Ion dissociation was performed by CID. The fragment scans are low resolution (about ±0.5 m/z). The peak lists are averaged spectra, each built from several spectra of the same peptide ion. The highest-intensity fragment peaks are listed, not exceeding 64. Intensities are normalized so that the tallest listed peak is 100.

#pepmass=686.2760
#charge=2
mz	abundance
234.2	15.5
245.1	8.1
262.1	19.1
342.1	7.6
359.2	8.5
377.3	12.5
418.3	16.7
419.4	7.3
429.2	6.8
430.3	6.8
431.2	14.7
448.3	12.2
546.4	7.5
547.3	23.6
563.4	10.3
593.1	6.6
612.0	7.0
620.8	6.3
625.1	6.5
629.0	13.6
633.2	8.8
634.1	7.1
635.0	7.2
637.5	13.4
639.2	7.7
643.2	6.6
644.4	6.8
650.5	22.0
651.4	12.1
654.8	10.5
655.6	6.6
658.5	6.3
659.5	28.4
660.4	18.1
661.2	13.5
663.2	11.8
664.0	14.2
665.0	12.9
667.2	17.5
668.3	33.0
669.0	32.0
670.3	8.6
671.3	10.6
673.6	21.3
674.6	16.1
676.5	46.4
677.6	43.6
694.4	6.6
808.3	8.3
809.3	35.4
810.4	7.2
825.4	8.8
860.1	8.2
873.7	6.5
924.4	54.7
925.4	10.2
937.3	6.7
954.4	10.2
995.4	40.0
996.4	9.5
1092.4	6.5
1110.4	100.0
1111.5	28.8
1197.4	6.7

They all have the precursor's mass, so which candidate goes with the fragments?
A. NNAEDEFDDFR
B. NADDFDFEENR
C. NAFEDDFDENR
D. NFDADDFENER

D

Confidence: 99%
Annotation: a2 = 234.2, b2-NH3 = 245.1, b2 = 262.1, b3-H2O = 359.2, y3 = 418.3, b4-H2O = 430.3, b4-NH3 = 431.2, b4 = 448.3, y4 = 547.3, y5 = 694.4, b7-NH3 = 808.3, y6 = 809.3, y6 iso1 = 810.4, b7 = 825.4, y7 = 924.4, y7 iso1 = 925.4, b8-NH3 = 937.3, b8 = 954.4, y8 = 995.4, y8 iso1 = 996.4, y9-H2O = 1092.4, y9 = 1110.4, y9 iso1 = 1111.5, b10 = 1197.4